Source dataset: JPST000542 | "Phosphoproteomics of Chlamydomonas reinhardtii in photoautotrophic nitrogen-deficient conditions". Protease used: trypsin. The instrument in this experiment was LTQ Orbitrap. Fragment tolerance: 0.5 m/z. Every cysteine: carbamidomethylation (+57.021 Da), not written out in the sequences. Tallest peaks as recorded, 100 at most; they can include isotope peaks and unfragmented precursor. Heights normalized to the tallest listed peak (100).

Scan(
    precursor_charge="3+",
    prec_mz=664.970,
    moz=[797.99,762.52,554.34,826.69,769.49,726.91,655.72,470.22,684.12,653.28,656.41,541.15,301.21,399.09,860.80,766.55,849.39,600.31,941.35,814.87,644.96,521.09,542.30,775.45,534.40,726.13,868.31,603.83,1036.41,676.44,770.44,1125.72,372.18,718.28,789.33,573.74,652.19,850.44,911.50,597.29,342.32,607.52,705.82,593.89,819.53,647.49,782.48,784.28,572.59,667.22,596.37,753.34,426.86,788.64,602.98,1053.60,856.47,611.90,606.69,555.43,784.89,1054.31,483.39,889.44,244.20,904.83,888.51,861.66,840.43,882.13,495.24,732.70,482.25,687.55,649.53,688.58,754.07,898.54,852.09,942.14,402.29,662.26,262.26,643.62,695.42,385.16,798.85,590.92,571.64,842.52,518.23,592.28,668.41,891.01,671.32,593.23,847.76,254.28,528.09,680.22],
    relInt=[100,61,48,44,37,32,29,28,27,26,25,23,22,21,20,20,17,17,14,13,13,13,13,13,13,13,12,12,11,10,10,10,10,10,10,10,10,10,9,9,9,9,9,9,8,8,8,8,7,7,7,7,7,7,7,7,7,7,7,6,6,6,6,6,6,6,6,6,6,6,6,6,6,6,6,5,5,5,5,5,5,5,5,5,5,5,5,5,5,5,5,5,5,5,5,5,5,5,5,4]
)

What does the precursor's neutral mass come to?
Applying (m/z − 1.00728) × 3 yields 1991.888 Da.

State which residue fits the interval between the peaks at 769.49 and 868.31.
It works out to 98.82, which fits valine (V) (residue mass 99.07).

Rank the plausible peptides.
LANGADAAPADSAVVEAAGS[Phospho]R (99%)

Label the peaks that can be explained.
797.99  b_18++
762.52  b_17++
554.34  b_13-H2O++
826.69  b_19++
769.49  y_7
655.72  y_13++
470.22  y_4
653.28  y_6-NH3 or b_15-H2O++
541.15  y_5
301.21  y_3-H3PO4
399.09  y_3
868.31  y_8
603.83  b_14-H2O++
372.18  y_4-H3PO4
652.19  y_6-H2O
819.53  y_17++
244.20  y_2-H3PO4
671.32  y_7-H3PO4

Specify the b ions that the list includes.
b17, b18 and b19.

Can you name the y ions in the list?
y3, y4, y5, y7, y8, y13 and y17.